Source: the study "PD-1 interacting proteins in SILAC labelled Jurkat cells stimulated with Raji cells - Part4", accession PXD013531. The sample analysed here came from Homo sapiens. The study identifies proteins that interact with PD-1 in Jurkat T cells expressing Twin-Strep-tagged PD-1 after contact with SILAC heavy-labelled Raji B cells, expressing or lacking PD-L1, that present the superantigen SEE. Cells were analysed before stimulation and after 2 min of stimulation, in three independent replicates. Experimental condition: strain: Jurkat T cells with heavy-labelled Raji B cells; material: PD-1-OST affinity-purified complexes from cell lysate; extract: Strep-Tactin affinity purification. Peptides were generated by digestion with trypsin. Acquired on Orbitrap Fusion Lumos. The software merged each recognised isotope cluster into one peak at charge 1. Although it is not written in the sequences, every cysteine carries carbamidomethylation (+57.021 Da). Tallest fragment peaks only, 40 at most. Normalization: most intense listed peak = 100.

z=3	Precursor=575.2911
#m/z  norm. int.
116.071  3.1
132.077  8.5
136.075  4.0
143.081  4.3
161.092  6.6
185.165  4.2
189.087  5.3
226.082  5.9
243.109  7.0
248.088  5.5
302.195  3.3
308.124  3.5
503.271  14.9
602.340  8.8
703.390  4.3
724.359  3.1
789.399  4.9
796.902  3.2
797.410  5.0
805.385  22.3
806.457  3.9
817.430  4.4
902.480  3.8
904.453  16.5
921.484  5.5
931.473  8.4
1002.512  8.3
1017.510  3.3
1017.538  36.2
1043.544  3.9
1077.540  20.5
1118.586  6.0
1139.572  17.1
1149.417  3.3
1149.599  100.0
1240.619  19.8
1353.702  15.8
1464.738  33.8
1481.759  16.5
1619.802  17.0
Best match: NQQITHANNTVSNFK[+8.0142]
How sure: 0.99
Elemental formula: C66[13C]6H114N22[15N]2O25; Calculated mass: 1722.8529 Da; Intensity explained: 37%; Bonds covered: 11 of 14; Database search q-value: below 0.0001; Protein's organism: Homo sapiens; Observed mass: 1722.851 Da; Stretches of unproven order: N1-Q2, S12-N13, F14-K15
Peak assignments: 226.082 = b2-17 | 243.109 = b2 | 302.195 = y2 | 503.271 = y4 | 602.340 = y5 | 703.390 = y6 | 796.902 = y14-17^2 | 797.410 = y14-17^2 isotope | 817.430 = y7 | 931.473 = y8 | 1002.512 = y9 | 1139.572 = y10 | 1240.619 = y11 | 1353.702 = y12 | 1464.738 = y13-17 | 1481.759 = y13